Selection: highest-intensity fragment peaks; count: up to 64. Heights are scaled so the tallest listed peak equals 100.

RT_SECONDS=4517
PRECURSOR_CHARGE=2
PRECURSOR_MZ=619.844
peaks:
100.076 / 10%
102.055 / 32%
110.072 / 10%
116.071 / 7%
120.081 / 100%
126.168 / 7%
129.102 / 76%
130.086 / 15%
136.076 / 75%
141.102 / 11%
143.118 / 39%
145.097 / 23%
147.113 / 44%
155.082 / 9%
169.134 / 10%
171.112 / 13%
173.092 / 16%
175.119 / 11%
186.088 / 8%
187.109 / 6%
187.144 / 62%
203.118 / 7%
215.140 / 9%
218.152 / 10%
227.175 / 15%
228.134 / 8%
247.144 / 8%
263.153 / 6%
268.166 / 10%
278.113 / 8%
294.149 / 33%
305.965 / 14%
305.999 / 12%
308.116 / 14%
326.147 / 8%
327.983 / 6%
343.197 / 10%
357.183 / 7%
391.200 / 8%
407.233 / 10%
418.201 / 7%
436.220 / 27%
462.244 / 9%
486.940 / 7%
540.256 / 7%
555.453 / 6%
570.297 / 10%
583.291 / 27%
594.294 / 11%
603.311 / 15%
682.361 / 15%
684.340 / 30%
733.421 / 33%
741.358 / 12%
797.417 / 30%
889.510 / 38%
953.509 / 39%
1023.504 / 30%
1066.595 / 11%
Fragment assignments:
m/z 129.102: y1-H2O+
m/z 136.076: Imm-Y
m/z 147.113: y1+
m/z 953.509: y8+
m/z 889.510: y8-CH4SO+
m/z 733.421: y6-CH4SO+
m/z 294.149: y2+
m/z 797.417: y6+
m/z 684.340: y5+
m/z 145.097: a2+
m/z 173.092: b2+
m/z 130.086: y1-NH3+
m/z 1066.595: y9+
m/z 343.197: b4+
m/z 268.166: b3-H2O+
m/z 570.297: y4+
m/z 407.233: y3+
m/z 155.082: b2-H2O+
m/z 391.200: LNY internal
Shortlist:
1. ATLGVLNYIM[+15.9949]K, secure
Mods: oxidation on M10
Chemical formula: C56H95N13O16S
Matched intensity: 45%
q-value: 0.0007
Source protein: Phosphoglucomutase (pgmA, Q183L5)
Location: 68-78
Organism: Clostridioides difficile
Measured neutral mass: 1237.673 Da
Order taken from the database: A1-T2

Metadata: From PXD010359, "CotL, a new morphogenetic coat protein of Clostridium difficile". Biological source: Clostridioides difficile 630. Proteins were cut into peptides with trypsin. Note that the data were acquired on Q Exactive HF with HCD fragmentation.